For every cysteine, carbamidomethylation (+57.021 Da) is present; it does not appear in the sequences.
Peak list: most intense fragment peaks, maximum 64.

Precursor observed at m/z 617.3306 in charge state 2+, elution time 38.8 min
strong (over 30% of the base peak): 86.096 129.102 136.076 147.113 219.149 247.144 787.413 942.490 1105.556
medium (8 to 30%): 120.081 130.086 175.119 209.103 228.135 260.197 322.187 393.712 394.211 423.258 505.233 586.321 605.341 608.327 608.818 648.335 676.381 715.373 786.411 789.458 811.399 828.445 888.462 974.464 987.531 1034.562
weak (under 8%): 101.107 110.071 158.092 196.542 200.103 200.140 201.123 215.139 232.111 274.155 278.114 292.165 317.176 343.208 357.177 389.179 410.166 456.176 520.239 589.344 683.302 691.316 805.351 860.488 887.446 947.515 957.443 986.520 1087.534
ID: KYNLEYYLK
ID confidence: almost certain
Modifications: none; Formula: C60H88N12O16; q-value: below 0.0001; Protein match: Pyruvate carboxylase (SMACR_05967, A0A8S8ZUM7); Location: 689-697; Species: Sordaria macrospora; Neutral mass: 1232.647 Da
Fragment assignments: y1 = 147.113, y2 = 260.197, y3 = 423.258, y4 = 586.321, y5 = 715.373, y6 = 828.445, y7 = 942.490, y8 = 1105.556, b2 = 292.165, b5 = 648.335, b6 = 811.399, b7 = 974.464, b8 = 1087.534, y1-H2O = 129.102, y1-NH3 = 130.086, b2-H2O = 274.155, b3-NH3 = 389.179, b7-NH3 = 957.443, a1 = 101.107, precursor-H2O 2+ = 608.327, precursor-NH3 2+ = 608.818, int(NL-CO) = 200.140, int(NL) = 228.135, int(YN) = 278.114, int(NLE) = 357.177, int(EYY) = 456.176, int(YNLE) = 520.239, imm L/I = 86.096, imm Y = 136.076
Probably co-isolated: QASSALAPYGIR [z=2] - y1 = 175.119, b2 = 200.103, y5 = 605.341, y6 = 676.381, y7 = 789.458, y10 = 1034.562

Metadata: The sample was prepared from Sordaria macrospora. Experimental condition: strain: R19027 (wild type); genotype: wild type; genome: PRJNA391581; material: mycelium; time: 7 days; medium: BMM liquid medium; method: trypsin digestion, pH 8. Proteins were proteolysed with trypsin.